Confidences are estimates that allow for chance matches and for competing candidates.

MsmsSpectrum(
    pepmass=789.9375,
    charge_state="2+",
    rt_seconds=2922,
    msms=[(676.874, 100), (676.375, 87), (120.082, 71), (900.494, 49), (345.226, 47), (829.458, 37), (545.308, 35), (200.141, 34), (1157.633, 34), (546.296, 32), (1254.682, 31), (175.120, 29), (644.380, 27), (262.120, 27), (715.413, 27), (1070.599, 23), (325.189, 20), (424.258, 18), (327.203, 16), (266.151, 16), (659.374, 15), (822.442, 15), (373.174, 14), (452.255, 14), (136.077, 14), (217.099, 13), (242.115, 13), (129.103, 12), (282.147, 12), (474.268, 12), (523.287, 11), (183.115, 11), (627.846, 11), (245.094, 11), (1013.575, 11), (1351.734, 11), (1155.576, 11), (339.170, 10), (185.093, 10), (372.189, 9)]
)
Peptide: NLPPSGLANAVAEGIR, 0.99
Modified residues: none
Monoisotopic mass: 1577.8526 Da
Share of listed intensity explained: 70%
Taxon: Homo sapiens
Measured neutral mass: 1577.860 Da
Order not shown by the fragments: N1-L2, G14-I15
Peak labels: y1 (175.120), y3 (345.226), y4 (474.268), y5 (545.308), y6 (644.380), y7 (715.413), y8 (829.458), y9 (900.494), y10 (1013.575), y11 (1070.599), y12 (1157.633), y13 (1254.682), y13 2+ (627.846), y14 (1351.734), y14 2+ (676.375), b3 (325.189), a2 (200.141), int. PS (185.093), int. PSG (242.115), int. PPS (282.147), int. PPSG (339.170), int. PPSGL (452.255), int. PPSGLA (523.287), y14 2+ isotope (676.874)

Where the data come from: The biological source of the sample is Homo sapiens. The experiment used HCD for fragmentation.